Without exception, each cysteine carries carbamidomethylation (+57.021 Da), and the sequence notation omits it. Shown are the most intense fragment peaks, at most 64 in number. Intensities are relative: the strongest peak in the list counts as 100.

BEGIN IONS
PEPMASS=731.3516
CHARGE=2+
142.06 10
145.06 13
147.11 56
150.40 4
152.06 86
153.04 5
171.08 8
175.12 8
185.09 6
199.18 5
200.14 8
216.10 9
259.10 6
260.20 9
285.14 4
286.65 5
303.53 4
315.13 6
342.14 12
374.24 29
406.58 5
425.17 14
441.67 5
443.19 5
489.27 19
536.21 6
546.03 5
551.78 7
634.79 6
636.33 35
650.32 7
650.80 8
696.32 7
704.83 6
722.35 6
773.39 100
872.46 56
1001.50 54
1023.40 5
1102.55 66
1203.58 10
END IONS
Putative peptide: GSNTTEVHFDNLK (prob. 0.99)
PTMs: none | Share of listed intensity explained: 72% | Backbone bonds with an ion: 11 of 12 | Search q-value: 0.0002 | Order not fixed by the main ion series: G1-S2
Peak identities:
b2	145.06
y1	147.11
internal NT	216.10
b3	259.10
y2	260.20
internal HF	285.14
b4-H2O	342.14
y3	374.24
b5-H2O	443.19
y4	489.27
b10-NH3^2	536.21
y9^2	551.78
y5	636.33
y11-H2O^2	650.32
y11-NH3^2	650.80
parent-H2O^2	722.35
y6	773.39
y7	872.46
y8	1001.50
y9	1102.55
y10	1203.58

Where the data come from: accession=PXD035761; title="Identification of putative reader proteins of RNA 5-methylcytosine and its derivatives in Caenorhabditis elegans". Origin (species): Caenorhabditis elegans. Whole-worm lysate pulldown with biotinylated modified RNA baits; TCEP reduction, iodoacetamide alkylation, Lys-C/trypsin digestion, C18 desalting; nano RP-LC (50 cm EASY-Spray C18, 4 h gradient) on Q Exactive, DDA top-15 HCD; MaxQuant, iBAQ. Cleaved with trypsin. Spectra from Q Exactive. Note that fragments of known charge are reported as if singly charged.